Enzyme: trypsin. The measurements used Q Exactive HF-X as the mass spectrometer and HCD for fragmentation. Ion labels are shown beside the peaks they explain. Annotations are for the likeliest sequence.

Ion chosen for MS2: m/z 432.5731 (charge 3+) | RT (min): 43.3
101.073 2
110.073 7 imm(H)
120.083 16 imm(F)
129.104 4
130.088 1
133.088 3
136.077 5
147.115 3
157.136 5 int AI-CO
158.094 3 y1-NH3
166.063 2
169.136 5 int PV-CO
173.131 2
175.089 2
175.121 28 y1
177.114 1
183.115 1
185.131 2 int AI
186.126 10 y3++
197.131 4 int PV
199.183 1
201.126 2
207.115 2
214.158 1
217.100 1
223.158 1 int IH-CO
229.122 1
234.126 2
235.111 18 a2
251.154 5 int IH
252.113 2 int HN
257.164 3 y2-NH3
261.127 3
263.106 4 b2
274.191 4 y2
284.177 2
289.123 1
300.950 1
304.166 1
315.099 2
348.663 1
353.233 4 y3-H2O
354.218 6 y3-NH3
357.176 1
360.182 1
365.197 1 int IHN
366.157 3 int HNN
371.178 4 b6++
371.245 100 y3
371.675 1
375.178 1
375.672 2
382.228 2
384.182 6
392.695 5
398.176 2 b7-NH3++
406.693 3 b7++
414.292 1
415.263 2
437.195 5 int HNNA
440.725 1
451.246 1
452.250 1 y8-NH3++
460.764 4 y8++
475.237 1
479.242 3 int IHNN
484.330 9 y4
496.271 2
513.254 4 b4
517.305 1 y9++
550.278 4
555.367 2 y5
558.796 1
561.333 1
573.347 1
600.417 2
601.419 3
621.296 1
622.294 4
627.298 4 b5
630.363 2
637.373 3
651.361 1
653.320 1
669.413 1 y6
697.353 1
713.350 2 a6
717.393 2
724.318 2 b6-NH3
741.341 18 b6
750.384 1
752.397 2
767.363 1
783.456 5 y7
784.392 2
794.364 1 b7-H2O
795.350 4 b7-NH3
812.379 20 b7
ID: DFIHNNAIPVR
Confidence: 0.99
Mods: none
Elemental formula: C58H90N18O16
Theoretical neutral mass: 1294.6782 Da
Mass error: +14.8 ppm
Bonds covered: 9 of 10
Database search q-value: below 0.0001
Stretches of unproven order: D1-F2